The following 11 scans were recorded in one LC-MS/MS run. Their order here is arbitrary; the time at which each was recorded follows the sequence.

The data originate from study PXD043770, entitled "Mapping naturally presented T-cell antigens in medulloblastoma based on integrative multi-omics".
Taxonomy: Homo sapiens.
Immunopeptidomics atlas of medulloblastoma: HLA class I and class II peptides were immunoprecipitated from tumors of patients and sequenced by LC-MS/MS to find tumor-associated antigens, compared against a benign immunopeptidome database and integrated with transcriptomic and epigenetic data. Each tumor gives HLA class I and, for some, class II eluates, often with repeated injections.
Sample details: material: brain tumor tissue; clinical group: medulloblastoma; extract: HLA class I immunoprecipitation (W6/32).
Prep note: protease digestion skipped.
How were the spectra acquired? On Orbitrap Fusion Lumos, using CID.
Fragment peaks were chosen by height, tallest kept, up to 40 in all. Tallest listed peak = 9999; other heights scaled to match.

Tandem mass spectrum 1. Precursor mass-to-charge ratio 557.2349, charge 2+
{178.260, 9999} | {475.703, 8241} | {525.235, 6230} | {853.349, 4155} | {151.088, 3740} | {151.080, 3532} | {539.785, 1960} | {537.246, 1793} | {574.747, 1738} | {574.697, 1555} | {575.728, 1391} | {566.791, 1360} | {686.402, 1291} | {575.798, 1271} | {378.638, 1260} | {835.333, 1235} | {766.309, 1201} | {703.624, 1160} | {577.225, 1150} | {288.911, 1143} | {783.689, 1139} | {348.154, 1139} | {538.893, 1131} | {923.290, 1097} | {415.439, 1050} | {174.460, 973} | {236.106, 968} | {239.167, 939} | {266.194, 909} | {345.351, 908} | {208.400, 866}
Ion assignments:
537.246 → y4
766.309 → y6 +ND
853.349 → y7 +S
475.703 → y8²⁺ +P
348.154 → b3 +YPS
577.225 → b5 +ND
835.333 → y7-H2O
525.235 → p-CH4SO²⁺
Assignment: YPSNDSRQM[Oxidation] (99%)
RT: 18.0 min

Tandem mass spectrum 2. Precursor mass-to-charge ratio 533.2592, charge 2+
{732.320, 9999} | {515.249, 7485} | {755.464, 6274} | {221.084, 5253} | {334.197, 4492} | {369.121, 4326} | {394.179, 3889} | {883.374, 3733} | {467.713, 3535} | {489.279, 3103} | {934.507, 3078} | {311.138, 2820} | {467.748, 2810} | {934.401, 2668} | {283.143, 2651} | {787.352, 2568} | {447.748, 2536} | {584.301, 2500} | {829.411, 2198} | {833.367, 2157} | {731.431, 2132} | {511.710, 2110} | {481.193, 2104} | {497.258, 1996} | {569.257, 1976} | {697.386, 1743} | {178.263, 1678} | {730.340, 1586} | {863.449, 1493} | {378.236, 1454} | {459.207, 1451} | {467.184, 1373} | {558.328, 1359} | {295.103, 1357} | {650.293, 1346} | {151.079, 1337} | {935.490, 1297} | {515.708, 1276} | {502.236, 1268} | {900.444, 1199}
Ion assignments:
334.197 → y3 +TTL
497.258 → y4 +Y
569.257 → b5
732.320 → b6 +Y
833.367 → b7 +T
Assignment: DPDQLYTTL (99%)
RT: 70.3 min

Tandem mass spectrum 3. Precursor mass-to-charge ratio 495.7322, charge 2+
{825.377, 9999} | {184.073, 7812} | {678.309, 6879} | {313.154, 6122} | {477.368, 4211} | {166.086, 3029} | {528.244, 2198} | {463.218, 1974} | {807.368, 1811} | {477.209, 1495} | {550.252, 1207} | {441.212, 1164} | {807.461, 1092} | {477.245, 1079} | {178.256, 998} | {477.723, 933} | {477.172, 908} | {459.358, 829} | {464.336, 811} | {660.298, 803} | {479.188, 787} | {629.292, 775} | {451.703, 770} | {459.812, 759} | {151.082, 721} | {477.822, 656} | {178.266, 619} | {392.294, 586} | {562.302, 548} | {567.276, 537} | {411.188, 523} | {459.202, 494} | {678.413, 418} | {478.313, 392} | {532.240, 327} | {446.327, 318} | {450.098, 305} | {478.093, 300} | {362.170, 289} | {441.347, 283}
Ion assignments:
166.086 → y1 +F
313.154 → y2 +F
441.212 → y3 +Q
528.244 → y4 +S
629.292 → y5 +T
362.170 → b3 +VFD
463.218 → b4 +T
550.252 → b5 +S
678.309 → b6 +Q
825.377 → b7 +F
532.240 → b5-H2O
660.298 → b6-H2O
807.368 → b7-H2O
Assignment: VFDTSQFF (99%)
RT: 81.0 min

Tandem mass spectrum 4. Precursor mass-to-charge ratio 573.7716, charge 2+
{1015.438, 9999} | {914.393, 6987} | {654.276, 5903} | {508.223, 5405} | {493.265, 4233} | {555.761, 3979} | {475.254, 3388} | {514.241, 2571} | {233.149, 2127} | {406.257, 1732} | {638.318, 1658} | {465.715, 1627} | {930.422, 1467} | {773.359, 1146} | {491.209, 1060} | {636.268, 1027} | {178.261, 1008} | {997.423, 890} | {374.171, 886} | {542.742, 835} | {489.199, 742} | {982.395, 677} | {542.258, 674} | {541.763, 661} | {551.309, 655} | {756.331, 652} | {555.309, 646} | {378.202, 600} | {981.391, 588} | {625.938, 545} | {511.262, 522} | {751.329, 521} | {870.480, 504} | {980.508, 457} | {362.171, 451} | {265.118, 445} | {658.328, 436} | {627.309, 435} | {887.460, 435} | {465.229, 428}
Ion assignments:
233.149 → y2 +TL
493.265 → y4 +PY
362.171 → b3 +TPY
491.209 → b4 +E
654.276 → b5 +Y
751.329 → b6 +P
914.393 → b7 +Y
1015.438 → b8 +T
378.202 → y3-H2O
475.254 → y4-H2O
638.318 → y5-H2O
930.422 → y7-H2O
636.268 → b5-H2O
997.423 → b8-H2O
265.118 → internal YT
Assignment: TPYEYPYTL (98%)
RT: 71.2 min

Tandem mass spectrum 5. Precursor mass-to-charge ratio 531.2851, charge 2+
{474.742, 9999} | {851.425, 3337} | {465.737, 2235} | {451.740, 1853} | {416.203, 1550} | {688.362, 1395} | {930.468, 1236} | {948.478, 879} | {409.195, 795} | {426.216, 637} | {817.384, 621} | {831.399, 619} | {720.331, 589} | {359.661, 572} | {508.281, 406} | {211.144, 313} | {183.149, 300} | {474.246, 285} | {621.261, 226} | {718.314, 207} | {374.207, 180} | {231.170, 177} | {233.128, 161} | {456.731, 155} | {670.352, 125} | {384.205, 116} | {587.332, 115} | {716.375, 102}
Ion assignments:
231.170 → y2 +VL
688.362 → y6
851.425 → y7 +Y
426.216 → y7²⁺
948.478 → y8 +P
474.742 → y8²⁺
211.144 → b2 +LP
374.207 → b3 +Y
587.332 → b5 +GR
716.375 → b6 +E
831.399 → b7 +D
416.203 → b7²⁺
930.468 → b8 +V
465.737 → b8²⁺
670.352 → y6-H2O
456.731 → b8-H2O²⁺
183.149 → a2
474.246 → internal PYGR
718.314 → internal PYGRED
Assignment: LPYGREDVL (99%)
RT: 53.2 min

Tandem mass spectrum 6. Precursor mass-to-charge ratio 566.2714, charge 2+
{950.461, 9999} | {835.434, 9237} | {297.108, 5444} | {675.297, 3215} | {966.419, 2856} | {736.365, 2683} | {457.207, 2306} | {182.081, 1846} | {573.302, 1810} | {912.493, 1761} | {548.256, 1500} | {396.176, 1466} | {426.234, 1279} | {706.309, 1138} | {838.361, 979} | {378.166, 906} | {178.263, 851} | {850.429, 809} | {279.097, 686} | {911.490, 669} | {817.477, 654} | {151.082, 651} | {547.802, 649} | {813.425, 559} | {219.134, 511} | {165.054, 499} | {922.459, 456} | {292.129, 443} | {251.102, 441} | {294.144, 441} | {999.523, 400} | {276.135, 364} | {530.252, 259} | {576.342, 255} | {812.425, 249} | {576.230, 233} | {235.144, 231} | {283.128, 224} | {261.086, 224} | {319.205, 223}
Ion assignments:
182.081 → y1 +Y
297.108 → y2 +D
396.176 → y3 +V
706.309 → y5 +FY
426.234 → b4
573.302 → b5 +F
736.365 → b6 +Y
835.434 → b7 +V
950.461 → b8 +D
279.097 → y2-H2O
378.166 → y3-H2O
276.135 → internal QF
Assignment: SPLQFYVDY (99%)
Probably mixed in: SPEDFVYQF, 2+, precursor 566.25. Ions: y2 294.144, y3 457.207, b5 576.230, b6 675.297, b7 838.361, b8 966.419
RT: 80.8 min

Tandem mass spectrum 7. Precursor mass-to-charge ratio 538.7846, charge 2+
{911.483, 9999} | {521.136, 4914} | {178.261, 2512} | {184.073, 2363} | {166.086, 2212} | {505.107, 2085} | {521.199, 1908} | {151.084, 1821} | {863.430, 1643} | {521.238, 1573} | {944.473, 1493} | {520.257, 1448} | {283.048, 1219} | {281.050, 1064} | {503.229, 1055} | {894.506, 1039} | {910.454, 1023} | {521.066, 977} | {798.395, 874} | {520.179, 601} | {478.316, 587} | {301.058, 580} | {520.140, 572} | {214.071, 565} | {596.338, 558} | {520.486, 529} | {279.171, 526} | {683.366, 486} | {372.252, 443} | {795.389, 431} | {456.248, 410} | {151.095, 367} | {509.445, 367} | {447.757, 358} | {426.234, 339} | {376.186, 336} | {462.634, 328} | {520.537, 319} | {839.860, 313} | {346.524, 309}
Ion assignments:
166.086 → y1 +F
279.171 → y2 +L
795.389 → y8
426.234 → b5
596.338 → b7 +GL
683.366 → b8 +S
798.395 → b9 +D
911.483 → b10 +L
376.186 → y3-H2O
151.084 → b2-H2O
Assignment: APIGSGLSDLF (99%)
RT: 85.5 min

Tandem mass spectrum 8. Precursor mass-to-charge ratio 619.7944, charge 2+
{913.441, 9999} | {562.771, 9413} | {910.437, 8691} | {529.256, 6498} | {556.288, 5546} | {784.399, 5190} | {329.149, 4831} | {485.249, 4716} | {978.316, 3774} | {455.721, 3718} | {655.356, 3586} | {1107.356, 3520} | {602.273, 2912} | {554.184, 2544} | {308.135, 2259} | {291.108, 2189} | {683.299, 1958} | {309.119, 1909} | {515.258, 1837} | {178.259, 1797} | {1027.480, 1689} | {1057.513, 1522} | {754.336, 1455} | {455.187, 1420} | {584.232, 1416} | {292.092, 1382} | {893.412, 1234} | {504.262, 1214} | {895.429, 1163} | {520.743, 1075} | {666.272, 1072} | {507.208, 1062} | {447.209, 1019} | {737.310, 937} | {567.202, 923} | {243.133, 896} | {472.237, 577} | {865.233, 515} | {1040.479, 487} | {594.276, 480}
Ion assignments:
329.149 → y2 +FY
485.249 → y3 +R
556.288 → y4 +A
655.356 → y5 +V
784.399 → y6 +E
913.441 → y7 +E
1027.480 → y8 +N
562.771 → y9²⁺ +P
455.187 → b4
584.232 → b5 +E
683.299 → b6 +V
754.336 → b7 +A
910.437 → b8 +R
455.721 → b8²⁺
1057.513 → b9 +F
529.256 → b9²⁺
895.429 → y7-H2O
308.135 → b3-H2O
309.119 → b3-NH3
567.202 → b5-NH3
666.272 → b6-NH3
737.310 → b7-NH3
893.412 → b8-NH3
447.209 → b8-NH3²⁺
1040.479 → b9-NH3
520.743 → b9-NH3²⁺
Assignment: NPNEEVARFY (99%)
RT: 52.1 min

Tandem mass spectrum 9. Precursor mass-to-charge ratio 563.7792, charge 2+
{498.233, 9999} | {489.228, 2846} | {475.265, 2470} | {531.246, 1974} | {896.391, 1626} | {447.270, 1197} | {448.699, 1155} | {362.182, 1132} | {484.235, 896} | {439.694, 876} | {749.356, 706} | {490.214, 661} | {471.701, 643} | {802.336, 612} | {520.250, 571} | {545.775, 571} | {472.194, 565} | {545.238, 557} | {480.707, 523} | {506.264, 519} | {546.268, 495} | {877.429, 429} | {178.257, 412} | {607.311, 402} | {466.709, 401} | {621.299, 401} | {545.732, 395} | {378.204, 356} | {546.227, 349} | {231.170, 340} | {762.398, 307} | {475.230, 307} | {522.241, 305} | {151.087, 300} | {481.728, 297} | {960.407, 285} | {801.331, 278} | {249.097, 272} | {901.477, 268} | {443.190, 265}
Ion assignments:
231.170 → y2 +VL
378.204 → y3 +M[Oxidation]
506.264 → y4 +Q
607.311 → y5 +T
520.250 → b5
621.299 → b6 +T
749.356 → b7 +Q
896.391 → b8 +M[Oxidation]
448.699 → b8²⁺
498.233 → b9²⁺ +V
439.694 → b8-H2O²⁺
484.235 → internal PDVAT
Assignment: HPDVATQM[Oxidation]VL (99%)
RT: 44.2 min

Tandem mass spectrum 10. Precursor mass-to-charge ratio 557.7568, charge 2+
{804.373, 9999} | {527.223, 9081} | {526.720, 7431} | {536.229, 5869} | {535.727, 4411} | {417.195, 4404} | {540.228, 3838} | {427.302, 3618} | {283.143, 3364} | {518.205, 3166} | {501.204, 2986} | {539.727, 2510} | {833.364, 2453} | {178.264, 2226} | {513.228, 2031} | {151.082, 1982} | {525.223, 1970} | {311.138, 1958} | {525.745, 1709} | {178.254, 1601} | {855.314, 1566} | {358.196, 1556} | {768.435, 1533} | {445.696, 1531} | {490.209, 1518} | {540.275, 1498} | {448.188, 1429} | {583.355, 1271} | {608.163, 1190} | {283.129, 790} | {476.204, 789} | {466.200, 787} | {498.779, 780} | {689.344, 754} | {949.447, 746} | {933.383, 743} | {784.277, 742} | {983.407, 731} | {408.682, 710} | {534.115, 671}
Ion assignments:
689.344 → y6
804.373 → y7 +D
311.138 → b2 +FY
784.277 → b6
855.314 → b7 +A
983.407 → b8 +K
283.143 → a2
Assignment: FYDENDAKL (99%)
RT: 47.3 min

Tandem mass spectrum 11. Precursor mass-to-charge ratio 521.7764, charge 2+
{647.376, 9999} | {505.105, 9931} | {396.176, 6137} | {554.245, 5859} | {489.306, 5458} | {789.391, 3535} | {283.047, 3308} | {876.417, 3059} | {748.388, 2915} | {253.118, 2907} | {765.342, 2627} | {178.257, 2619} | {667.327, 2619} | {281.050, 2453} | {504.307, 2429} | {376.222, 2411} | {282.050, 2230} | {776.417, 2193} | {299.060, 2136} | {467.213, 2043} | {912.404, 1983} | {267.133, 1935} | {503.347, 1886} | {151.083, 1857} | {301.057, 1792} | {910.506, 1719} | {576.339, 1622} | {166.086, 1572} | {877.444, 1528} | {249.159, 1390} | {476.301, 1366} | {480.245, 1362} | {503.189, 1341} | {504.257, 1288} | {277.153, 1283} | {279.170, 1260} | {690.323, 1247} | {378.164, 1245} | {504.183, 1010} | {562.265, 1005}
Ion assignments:
166.086 → y1 +F
267.133 → y2 +T
396.176 → y3 +E
467.213 → y4 +A
554.245 → y5 +S
667.327 → y6 +I
277.153 → b2 +IY
376.222 → b3 +V
489.306 → b4 +I
576.339 → b5 +S
647.376 → b6 +A
776.417 → b7 +E
378.164 → y3-H2O
748.388 → y7-H2O
249.159 → a2
Assignment: IYVISAETF (99%)
Probably mixed in: FPPGYQVSF, 2+, precursor 521.26. Ions: y2 253.118, y4 480.245, b5 562.265, b6 690.323, b7 789.391
RT: 77.0 min